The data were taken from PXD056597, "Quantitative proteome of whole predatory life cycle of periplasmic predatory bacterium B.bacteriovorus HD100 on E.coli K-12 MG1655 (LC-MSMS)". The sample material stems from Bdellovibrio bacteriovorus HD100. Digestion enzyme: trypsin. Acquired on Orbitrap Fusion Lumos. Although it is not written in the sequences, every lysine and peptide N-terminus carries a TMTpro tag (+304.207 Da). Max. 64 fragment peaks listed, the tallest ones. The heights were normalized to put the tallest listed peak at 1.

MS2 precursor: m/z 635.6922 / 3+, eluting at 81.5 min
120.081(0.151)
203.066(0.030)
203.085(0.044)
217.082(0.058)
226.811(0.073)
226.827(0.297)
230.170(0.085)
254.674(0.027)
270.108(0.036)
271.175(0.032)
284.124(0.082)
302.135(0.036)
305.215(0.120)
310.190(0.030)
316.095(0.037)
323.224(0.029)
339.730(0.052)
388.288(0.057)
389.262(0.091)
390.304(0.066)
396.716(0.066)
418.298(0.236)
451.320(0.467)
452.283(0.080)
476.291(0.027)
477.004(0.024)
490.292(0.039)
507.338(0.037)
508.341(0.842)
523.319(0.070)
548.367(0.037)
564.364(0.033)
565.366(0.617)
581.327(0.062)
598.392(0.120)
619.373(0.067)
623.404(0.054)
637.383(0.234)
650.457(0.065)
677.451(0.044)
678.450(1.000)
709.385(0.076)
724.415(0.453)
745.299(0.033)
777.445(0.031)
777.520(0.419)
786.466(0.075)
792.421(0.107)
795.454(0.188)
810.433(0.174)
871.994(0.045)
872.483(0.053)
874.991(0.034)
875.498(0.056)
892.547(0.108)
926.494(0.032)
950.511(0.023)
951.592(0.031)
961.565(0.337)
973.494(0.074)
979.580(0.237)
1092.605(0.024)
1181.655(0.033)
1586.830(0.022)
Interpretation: LFIVDSMASEGK
Est. probability: 99%
Elemental formula: C73[13C]14H143N15[15N]4O25S; Theoretical neutral mass: 1904.0574 Da; Error: -1.4 ppm; Backbone bonds with an ion: 11 of 11; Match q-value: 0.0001; Protein: Large ribosomal subunit protein uL4 (rplD, P61061); Observed mass: 1904.055 Da; Order not shown by the fragments: none
Ions assigned:
m/z 120.081: immonium F
m/z 203.066: DS internal
m/z 203.085: MA internal
m/z 217.082: SE internal
m/z 254.674: y2^2
m/z 284.124: VDS-H2O internal
m/z 302.135: VDS internal
m/z 305.215: whole tag
m/z 310.190: y3-H2O^2
m/z 390.304: a1
m/z 418.298: b1
m/z 451.320: y1
m/z 508.341: y2
m/z 565.366: b2
m/z 619.373: y3-H2O
m/z 637.383: y3
m/z 650.457: a3
m/z 678.450: b3
m/z 724.415: y4
m/z 777.445: y5-H2O
m/z 777.520: b4
m/z 795.454: y5
m/z 892.547: b5
m/z 926.494: y6
m/z 961.565: b6-H2O
m/z 979.580: b6
m/z 1092.605: b7-H2O
m/z 1181.655: b8
Probably co-isolated: FEQTYFSTFK (3+), giving b2 581.327, y2 598.392, b3 709.385, y4 786.466, b4 810.433, b5 973.494